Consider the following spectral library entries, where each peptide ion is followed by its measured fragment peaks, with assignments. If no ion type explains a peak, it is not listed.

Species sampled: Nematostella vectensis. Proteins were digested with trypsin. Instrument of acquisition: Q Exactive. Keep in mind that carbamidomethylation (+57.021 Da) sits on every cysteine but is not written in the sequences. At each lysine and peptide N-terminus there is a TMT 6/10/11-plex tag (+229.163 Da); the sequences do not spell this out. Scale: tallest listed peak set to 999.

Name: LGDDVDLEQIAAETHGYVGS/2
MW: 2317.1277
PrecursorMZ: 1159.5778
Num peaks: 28
101.071 204 immonium Q
102.055 128 immonium E
110.071 999 immonium H
195.087 216 HG internal
230.170 788 cleaved tag
239.114 209 TH internal
243.133 133 LE internal
258.108 104 EQ internal
272.124 96 AAE internal
296.135 116 THG internal
343.253 422 b1
358.153 126 HGY internal
459.199 124 THGY internal
515.301 211 b3
619.281 223 y6
630.327 379 b4
729.396 214 b5
844.427 652 b6
918.957 250 b15^2+
947.475 401 b16^2+
957.513 426 b7
1086.551 369 b8
1214.609 765 b9
1327.680 316 b10
1398.712 221 b11
1469.762 139 b12
1598.789 215 b13
1699.848 124 b14
Confidence: 99%

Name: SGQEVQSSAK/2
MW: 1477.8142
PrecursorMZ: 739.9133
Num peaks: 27
230.169 999 cleaved tag
289.206 110 a1
317.201 223 b1
374.223 155 b2
376.274 296 y1
447.311 139 y2
474.286 100 a3
502.281 215 b3
534.342 131 y3
603.327 141 a4
621.375 337 y4
631.321 557 b4
749.432 318 y5
830.453 47 a6
848.499 245 y6
858.448 310 b6
927.468 36 b7-H2O
945.487 117 b7
977.547 124 y7
1004.513 40 a8
1014.503 57 b8-H2O
1032.516 106 b8
1085.541 50 b9-H2O
1088.575 31 y8-NH3
1103.550 129 b9
1105.598 39 y8
1162.622 143 y9
Confidence: 99%

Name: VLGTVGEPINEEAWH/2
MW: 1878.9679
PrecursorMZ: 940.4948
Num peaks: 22
102.055 59 immonium E
110.071 624 immonium H
156.076 999 y1
159.091 362 immonium W
230.169 689 cleaved tag
301.242 111 a1
324.144 61 y2-H2O
325.186 123 PIN internal
329.237 180 b1
342.154 192 y2
413.191 53 y3
442.320 133 b2
454.227 100 EPIN internal
583.269 67 PINEE internal
600.391 176 b4
699.457 186 b5
756.476 105 b6
857.522 78 a7
885.520 558 b7
1095.650 121 b9
1467.772 76 b12
1538.820 58 b13
Confidence: 99%

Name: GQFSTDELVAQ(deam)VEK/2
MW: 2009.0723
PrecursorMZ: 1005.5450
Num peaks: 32
101.071 111 immonium Q
120.081 155 immonium F
230.170 999 cleaved tag
245.077 72 DE internal
259.197 71 a1
287.191 129 b1
376.275 595 y1
387.255 69 a2
415.250 264 b2
505.316 260 y2
534.323 80 a3
562.319 140 b3
604.386 252 y3
621.356 78 a4
649.352 140 b4
733.430 166 y4
804.468 266 y5
865.426 395 b6
903.535 163 y6
994.466 485 b7
1016.616 134 y7
1079.561 65 a8
1107.556 324 b8
1145.659 162 y8
1206.620 244 b9
1260.678 68 y9
1277.651 120 b10
1361.738 65 y10
1406.698 223 b11
1448.767 105 y11
1505.762 68 b12
1634.816 109 b13
Confidence: 99%

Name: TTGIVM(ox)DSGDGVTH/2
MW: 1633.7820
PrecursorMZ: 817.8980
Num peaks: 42
110.071 415 immonium H
156.076 999 y1
201.122 17 VT internal
203.065 12 DS internal
230.169 102 cleaved tag
239.113 246 y2-H2O
257.123 511 y2
260.086 11 DSG internal
263.068 27 M(ox)D internal
303.221 28 a1
317.107 15 SGDG internal
331.216 71 b1
356.191 23 y3
362.136 13 VM(ox)D internal
395.202 15 y4-H2O
413.212 91 y4
432.264 47 b2
489.285 82 b3
528.239 15 y5
574.373 90 a4
585.260 18 y6
602.368 238 b4
672.292 48 y7
673.441 98 a5
701.436 241 b5
784.472 48 b6-CH4SO
787.317 12 y8
848.471 33 b6
870.355 15 y9-CH4SO
899.499 125 b7-CH4SO
963.498 44 b7
986.531 26 b8-CH4SO
1043.552 15 b9-CH4SO
1050.528 14 b8
1158.579 97 b10-CH4SO
1215.601 106 b11-CH4SO
1222.576 33 b10
1279.597 43 b11
1314.667 64 b12-CH4SO
1350.671 18 a12
1378.666 22 b12
1415.715 27 b13-CH4SO
Confidence: 99%

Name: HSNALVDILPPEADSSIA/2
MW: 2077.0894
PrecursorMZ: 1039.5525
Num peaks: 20
110.071 176 immonium H
230.169 452 cleaved tag
298.138 86 PEA internal
324.154 204 PPE internal
367.227 125 b1
395.191 150 PPEA internal
413.164 106 PEAD internal
454.259 81 b2
510.217 279 PPEAD internal
568.302 75 b3
597.250 67 PPEADS internal
639.338 129 b4
752.421 226 b5
851.488 123 b6
886.414 325 y9
948.509 135 b7-H2O
966.517 999 b7
1079.600 276 b8
1164.688 54 a9
1192.682 270 b9
Confidence: 99%